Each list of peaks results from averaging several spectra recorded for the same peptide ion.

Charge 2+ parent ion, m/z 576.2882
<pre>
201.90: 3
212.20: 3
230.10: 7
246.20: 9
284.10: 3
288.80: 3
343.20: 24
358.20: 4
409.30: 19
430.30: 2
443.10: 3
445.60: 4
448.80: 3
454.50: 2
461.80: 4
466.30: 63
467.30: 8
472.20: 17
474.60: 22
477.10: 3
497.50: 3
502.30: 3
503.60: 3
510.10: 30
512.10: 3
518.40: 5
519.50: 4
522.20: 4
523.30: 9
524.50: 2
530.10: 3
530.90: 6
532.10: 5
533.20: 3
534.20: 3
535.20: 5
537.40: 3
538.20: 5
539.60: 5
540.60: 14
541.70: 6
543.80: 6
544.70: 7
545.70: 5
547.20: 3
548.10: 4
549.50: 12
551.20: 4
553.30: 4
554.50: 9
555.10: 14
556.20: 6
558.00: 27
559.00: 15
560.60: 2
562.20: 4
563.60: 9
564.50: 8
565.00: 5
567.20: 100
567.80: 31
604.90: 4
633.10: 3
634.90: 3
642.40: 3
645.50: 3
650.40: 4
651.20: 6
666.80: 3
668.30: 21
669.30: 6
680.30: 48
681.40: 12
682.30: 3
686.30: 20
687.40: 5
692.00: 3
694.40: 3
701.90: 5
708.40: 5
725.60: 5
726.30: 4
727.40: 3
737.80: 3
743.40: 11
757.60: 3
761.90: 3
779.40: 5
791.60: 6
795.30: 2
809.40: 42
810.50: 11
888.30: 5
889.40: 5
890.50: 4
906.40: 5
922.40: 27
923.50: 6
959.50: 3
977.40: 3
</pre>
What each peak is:
b2: 230.10
y2: 246.20
b3: 343.20
y3: 409.30
y4: 466.30
y4 iso1: 467.30
b4: 472.20
p-H2O++: 567.20
b6-H2O: 668.30
y6: 680.30
y6 iso1: 681.40
b6: 686.30
b6 iso1: 687.40
b7-NH3: 726.30
b7: 743.40
y7: 809.40
y7 iso1: 810.50
b8: 906.40
y8: 922.40
y8 iso1: 923.50
b9-H2O: 959.50
b9: 977.40
Candidate: NDLETIGYAR (confidence 99%)
Modifications: none
Chemical formula: C49H78N14O18
Theoretical neutral mass: 1150.5619 Da
Matched intensity: 51%
From protein: Probable ubiquitin carboxyl-terminal hydrolase 2 (ubp2, Q9P3U0)
Position in protein: 440-449
Protein's organism: Schizosaccharomyces pombe

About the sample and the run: The sample is from Schizosaccharomyces pombe. Fragmented by CID. Low-resolution MS/MS; allow 0.5 m/z on fragment masses.